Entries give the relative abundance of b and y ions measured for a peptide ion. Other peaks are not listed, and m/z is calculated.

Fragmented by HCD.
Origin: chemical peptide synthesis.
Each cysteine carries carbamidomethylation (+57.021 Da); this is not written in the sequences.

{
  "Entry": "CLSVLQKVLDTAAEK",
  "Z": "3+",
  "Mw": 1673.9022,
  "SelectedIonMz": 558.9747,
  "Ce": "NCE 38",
  "ions": [[147.113,654,"y1"],[274.122,549,"b2"],[276.155,371,"y2"],[347.193,393,"y3"],[361.154,301,"b3"],[418.230,199,"y4"],[460.222,86,"b4"],[487.779,54,"y9++"],[519.277,568,"y5"],[573.307,62,"b5"],[608.351,148,"y11++"],[634.304,603,"y6"],[657.885,54,"y12++"],[701.401,81,"y13++"],[747.388,999,"y7"],[846.457,838,"y8"],[974.552,587,"y9"],[1102.610,64,"y10"],[1215.694,57,"y11"]]
}

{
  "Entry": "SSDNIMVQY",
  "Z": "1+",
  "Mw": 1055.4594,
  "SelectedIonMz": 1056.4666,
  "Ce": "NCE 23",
  "ions": [[175.071,3,"b2"],[290.098,4,"b3"],[310.140,141,"y2"],[404.141,91,"b4"],[409.208,87,"y3"],[517.225,437,"b5"],[540.249,242,"y4"],[648.266,583,"b6"],[653.333,41,"y5"],[747.334,999,"b7"],[767.376,11,"y6"],[875.393,378,"b8"],[882.403,6,"y7"]]
}

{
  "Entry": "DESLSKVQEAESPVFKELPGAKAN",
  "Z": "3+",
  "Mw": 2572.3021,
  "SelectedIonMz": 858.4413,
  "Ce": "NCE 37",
  "ions": [[133.061,220,"y1"],[204.098,79,"y2"],[245.077,788,"b2"],[332.109,531,"b3"],[332.193,277,"y3"],[403.230,65,"y4"],[445.193,89,"b4"],[460.251,79,"y5"],[508.748,52,"b9++"],[532.225,167,"b5"],[557.304,999,"y6"],[670.388,218,"y7"],[759.388,246,"b7"],[799.431,102,"y8"],[887.447,157,"b8"],[927.526,133,"y9"],[952.468,56,"b17++"],[1016.490,108,"b9"],[1074.594,99,"y10"],[1270.715,58,"y12"],[1303.601,85,"b12"]]
}

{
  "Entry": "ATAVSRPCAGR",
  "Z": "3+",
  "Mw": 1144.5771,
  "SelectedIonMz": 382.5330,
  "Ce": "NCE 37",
  "ions": [[173.092,377,"b2"],[175.119,339,"y1"],[280.634,203,"y5++"],[303.178,74,"y3"],[358.685,38,"y6++"],[402.201,496,"y7++"],[451.735,585,"y8++"],[463.208,113,"y4"],[487.253,663,"y9++"],[537.777,122,"y10++"],[560.261,999,"y5"]]
}

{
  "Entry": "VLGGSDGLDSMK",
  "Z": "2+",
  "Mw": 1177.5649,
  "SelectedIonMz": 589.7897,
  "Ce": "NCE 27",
  "ions": [[147.113,53,"y1"],[213.160,259,"b2"],[270.181,25,"b3"],[365.185,30,"y3"],[480.212,23,"y4"],[483.713,7,"y10++"],[650.318,57,"y6"],[765.345,39,"y7"],[852.377,51,"y8"],[909.398,90,"y9"],[966.420,999,"y10"],[1079.504,111,"y11"]]
}

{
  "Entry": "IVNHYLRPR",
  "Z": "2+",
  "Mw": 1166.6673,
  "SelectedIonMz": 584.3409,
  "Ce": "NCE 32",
  "ions": [[175.119,999,"y1"],[213.160,174,"b2"],[272.172,270,"y2"],[421.243,241,"y6++"],[464.262,139,"b4"],[478.265,644,"y7++"],[527.799,310,"y8++"],[541.357,176,"y4"],[627.325,146,"b5"],[704.420,185,"y5"]]
}

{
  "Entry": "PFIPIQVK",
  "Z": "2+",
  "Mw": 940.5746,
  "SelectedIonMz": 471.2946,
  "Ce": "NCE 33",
  "ions": [[147.113,176,"y1"],[244.166,170,"y4++"],[245.128,999,"b2"],[246.181,80,"y2"],[292.692,29,"y5++"],[358.213,128,"b3"],[374.240,140,"y3"],[487.324,39,"y4"],[584.377,943,"y5"],[697.461,286,"y6"],[844.529,194,"y7"]]
}

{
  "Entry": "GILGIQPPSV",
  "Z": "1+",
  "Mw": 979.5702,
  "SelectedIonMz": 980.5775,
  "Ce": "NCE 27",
  "ions": [[171.113,5,"b2"],[205.118,3,"y2"],[284.197,15,"b3"],[302.171,61,"y3"],[341.218,51,"b4"],[399.224,999,"y4"],[454.302,60,"b5"],[527.282,58,"y5"],[582.361,77,"b6"],[640.366,2,"y6"],[679.414,38,"b7"],[697.388,7,"y7"],[776.466,5,"b8"],[810.472,16,"y8"],[863.499,9,"b9"]]
}

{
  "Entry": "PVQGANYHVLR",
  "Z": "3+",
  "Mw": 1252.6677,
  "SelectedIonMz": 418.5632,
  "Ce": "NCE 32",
  "ions": [[175.119,496,"y1"],[197.128,359,"b2"],[262.669,323,"y4++"],[288.203,491,"y2"],[325.187,114,"b3"],[344.200,153,"y5++"],[382.208,70,"b4"],[387.271,901,"y3"],[401.222,180,"y6++"],[436.741,113,"y7++"],[453.246,39,"b5"],[465.251,359,"y8++"],[524.330,999,"y4"],[529.281,96,"y9++"],[567.289,91,"b6"],[578.815,28,"y10++"],[687.394,398,"y5"],[730.352,39,"b7"],[801.437,321,"y6"],[867.411,22,"b8"],[872.474,180,"y7"],[929.495,782,"y8"],[1057.554,57,"y9"]]
}

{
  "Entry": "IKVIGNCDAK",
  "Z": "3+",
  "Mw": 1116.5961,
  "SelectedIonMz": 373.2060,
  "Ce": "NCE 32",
  "ions": [[147.113,499,"y1"],[218.150,999,"y2"],[242.186,269,"b2"],[247.107,41,"y4++"],[333.177,286,"y3"],[341.255,284,"b3"],[493.208,544,"y4"],[511.360,63,"b5"],[607.250,179,"y5"],[664.272,452,"y6"],[777.356,413,"y7"],[876.424,146,"y8"]]
}

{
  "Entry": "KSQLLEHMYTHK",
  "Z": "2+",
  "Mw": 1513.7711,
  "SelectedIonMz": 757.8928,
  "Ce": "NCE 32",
  "ions": [[147.113,223,"y1"],[216.134,116,"b2"],[284.172,776,"y2"],[344.193,163,"b3"],[385.219,434,"y3"],[418.735,72,"b7++"],[457.277,200,"b4"],[484.255,88,"b8++"],[548.283,446,"y4"],[565.787,64,"b9++"],[570.361,241,"b5"],[586.300,107,"y9++"],[616.311,105,"b10++"],[650.329,124,"y10++"],[679.323,486,"y5"],[684.840,469,"b11++"],[693.845,999,"y11++"],[699.404,220,"b6"],[816.382,808,"y6"],[836.462,293,"b7"],[945.425,784,"y7"],[967.503,362,"b8"],[1058.509,947,"y8"],[1130.566,492,"b9"],[1171.593,567,"y9"],[1231.614,434,"b10"],[1299.651,122,"y10"],[1368.673,245,"b11"],[1386.683,668,"y11"]]
}

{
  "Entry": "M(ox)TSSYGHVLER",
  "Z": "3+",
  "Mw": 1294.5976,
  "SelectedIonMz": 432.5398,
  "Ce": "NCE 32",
  "ions": [[175.119,420,"y1"],[249.090,105,"b2"],[258.661,14,"y4++"],[304.162,177,"y2"],[327.190,515,"y5++"],[336.122,13,"b3"],[355.701,625,"y6++"],[390.653,16,"b7++"],[417.246,999,"y3"],[437.233,587,"y7++"],[480.749,593,"y8++"],[516.314,989,"y4"],[524.265,548,"y9++"],[574.788,66,"y10++"],[643.239,39,"b6"],[653.373,259,"y5"],[710.394,679,"y6"],[873.458,171,"y7"],[960.490,77,"y8"],[1047.522,10,"y9"]]
}

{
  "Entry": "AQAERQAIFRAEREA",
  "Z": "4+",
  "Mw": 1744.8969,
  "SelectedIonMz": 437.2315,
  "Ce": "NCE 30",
  "ions": [[200.103,60,"b2"],[271.140,3,"b3"],[278.646,3,"b5++"],[375.199,7,"y3"],[439.728,26,"y7++"],[449.581,60,"y11+++"],[492.595,204,"y12+++"],[496.270,33,"y8++"],[504.241,6,"y4"],[516.274,999,"y13+++"],[531.788,29,"y9++"],[552.957,30,"b14+++"],[556.284,12,"b5"],[558.961,306,"y14+++"],[575.278,19,"y5"],[595.817,35,"y10++"]]
}